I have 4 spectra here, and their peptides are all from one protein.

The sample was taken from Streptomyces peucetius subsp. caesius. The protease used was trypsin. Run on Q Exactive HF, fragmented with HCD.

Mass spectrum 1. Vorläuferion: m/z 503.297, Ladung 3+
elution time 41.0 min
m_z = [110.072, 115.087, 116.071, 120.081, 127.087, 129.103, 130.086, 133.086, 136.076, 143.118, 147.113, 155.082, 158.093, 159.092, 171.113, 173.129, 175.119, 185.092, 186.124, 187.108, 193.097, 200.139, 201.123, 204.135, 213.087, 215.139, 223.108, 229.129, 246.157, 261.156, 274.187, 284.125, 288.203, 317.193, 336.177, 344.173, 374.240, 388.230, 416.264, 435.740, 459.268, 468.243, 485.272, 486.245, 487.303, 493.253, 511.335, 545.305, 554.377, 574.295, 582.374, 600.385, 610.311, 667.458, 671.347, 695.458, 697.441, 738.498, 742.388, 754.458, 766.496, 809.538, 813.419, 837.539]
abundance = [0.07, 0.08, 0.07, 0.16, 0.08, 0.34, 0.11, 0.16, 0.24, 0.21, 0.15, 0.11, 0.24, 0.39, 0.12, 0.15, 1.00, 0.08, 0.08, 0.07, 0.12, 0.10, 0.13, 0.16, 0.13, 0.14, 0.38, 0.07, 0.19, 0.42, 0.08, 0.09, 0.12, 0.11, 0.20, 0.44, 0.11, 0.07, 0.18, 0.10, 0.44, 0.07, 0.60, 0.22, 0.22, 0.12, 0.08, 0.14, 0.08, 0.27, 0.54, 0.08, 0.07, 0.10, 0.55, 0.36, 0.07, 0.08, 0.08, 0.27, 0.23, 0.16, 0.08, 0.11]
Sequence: RLAGLALAAPDAAAAR
How sure: very strong
Annotated peaks:
b2-NH3^2+ 127.087
y1-NH3 158.093
y1 175.119
y2-NH3 229.129
y2 246.157
int. APD 284.125
y3 317.193
y7^2+ 336.177
y4 388.230
y5 459.268
b5 511.335
a6 554.377
y6 574.295
b6 582.374
a7 667.458
y7 671.347
b7 695.458
a8 738.498
y8 742.388
b8 766.496
a9 809.538
y9 813.419
b9 837.539

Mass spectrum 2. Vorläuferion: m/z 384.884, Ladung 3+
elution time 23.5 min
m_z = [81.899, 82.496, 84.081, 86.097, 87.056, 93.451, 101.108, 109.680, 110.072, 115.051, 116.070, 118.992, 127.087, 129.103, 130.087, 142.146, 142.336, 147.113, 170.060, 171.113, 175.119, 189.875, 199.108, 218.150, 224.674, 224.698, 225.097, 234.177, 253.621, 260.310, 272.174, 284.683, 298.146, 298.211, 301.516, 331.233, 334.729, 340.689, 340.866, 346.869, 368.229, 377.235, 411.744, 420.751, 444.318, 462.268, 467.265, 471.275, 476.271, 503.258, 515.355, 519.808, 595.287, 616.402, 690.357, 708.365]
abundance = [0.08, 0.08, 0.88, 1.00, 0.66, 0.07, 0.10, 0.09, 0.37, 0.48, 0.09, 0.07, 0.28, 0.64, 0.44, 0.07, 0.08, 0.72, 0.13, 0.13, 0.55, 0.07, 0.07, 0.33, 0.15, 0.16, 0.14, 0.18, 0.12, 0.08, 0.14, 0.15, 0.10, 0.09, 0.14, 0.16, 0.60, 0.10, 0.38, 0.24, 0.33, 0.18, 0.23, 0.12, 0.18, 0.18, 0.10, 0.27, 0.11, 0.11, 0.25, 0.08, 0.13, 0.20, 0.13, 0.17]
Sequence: GGPTSHTAILAK
How sure: very strong
Annotated peaks:
immonium K-NH3 84.081
immonium L/I 86.097
a2 87.056
immonium K 101.108
immonium H 110.072
b2 115.051
y1-H2O 129.103
y1-NH3 130.087
y1 147.113
int. PT-CO 171.113
int. PT 199.108
y2 218.150
int. SH 225.097
int. AIL 298.211
y3 331.233
y10^3+ 346.869
y7-H2O^2+ 368.229
y7^2+ 377.235
y8-H2O^2+ 411.744
y8^2+ 420.751
y4 444.318
y9-H2O^2+ 462.268
y9^2+ 471.275
y5 515.355
int. PTSHTA 595.287
y6 616.402

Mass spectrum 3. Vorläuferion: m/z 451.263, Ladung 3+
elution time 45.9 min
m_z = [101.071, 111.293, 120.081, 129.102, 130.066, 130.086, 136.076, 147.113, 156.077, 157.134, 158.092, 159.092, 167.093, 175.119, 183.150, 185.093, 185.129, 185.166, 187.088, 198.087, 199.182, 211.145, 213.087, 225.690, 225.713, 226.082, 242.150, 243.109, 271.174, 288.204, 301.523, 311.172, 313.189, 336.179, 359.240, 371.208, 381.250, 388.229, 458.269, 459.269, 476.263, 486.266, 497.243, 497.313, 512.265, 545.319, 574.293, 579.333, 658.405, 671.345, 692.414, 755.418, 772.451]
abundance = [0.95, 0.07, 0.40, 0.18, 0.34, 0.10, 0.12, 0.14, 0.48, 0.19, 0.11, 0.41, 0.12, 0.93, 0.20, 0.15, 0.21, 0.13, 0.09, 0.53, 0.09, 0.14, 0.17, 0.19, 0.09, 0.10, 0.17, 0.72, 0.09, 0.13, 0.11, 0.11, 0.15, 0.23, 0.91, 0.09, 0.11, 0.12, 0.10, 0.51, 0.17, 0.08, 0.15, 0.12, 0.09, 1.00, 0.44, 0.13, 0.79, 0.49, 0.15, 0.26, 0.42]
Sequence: LAGLALAAPDAAAAR
How sure: very strong
Annotated peaks:
a2 157.134
y1-NH3 158.092
y1 175.119
b2 185.129
b3 242.150
int. AGLA 313.189
y7^2+ 336.179
y4-NH3 371.208
y4 388.229
y5 459.269
y6 574.293
y7 671.345

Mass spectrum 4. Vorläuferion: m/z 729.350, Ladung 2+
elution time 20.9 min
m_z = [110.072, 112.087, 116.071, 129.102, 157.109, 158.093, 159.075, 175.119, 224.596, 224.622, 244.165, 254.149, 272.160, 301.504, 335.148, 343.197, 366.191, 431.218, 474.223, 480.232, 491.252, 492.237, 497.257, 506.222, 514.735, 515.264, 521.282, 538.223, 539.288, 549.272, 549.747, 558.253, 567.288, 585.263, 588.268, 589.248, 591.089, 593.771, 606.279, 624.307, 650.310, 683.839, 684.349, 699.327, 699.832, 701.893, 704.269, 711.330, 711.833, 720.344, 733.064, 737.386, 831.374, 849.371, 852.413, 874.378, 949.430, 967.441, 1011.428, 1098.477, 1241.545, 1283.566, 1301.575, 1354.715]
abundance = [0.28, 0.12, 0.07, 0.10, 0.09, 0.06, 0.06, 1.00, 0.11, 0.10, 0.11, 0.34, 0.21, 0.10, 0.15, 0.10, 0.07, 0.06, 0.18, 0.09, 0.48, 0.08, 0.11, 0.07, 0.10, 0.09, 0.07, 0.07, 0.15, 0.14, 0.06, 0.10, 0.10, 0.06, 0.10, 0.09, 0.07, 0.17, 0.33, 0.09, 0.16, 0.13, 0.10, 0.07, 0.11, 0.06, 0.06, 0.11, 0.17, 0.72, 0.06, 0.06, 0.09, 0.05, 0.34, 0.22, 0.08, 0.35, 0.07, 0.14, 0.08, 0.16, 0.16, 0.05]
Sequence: ASLASHGLDDC[Carbamidomethyl]RR
How sure: very strong
Annotated peaks:
immonium H 110.072
immonium R-NH3 112.087
y1-H2O 157.109
y1-NH3 158.093
b2 159.075
y1 175.119
a3 244.165
b3-H2O 254.149
b3 272.160
b4 343.197
y3-NH3 474.223
y3 491.252
y8-NH3^2+ 506.222
y8^2+ 514.735
a6 539.288
b6-H2O 549.272
y9-NH3^2+ 549.747
y9^2+ 558.253
b6 567.288
y10-NH3^2+ 585.263
y4-H2O 588.268
y4-NH3 589.248
y10^2+ 593.771
y4 606.279
b7 624.307
y11^2+ 650.310
y5-NH3 704.269
prec-H2O^2+ 720.344
b8 737.386
b9 852.413
y7-NH3 874.378
b10-H2O 949.430
b10 967.441
y8-NH3 1011.428
y9-NH3 1098.477
b12 1283.566

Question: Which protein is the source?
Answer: Phosphoenolpyruvate-protein phosphotransferase (ptsP, A0ABY6I060).

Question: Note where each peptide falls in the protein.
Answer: GGPTSHTAILAK (198-209), ASLASHGLDDCRR (534-546), RLAGLALAAPDAAAAR (546-561), LAGLALAAPDAAAAR (547-561).

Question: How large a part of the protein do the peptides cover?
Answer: 7% of the protein: 40 of 569 residues.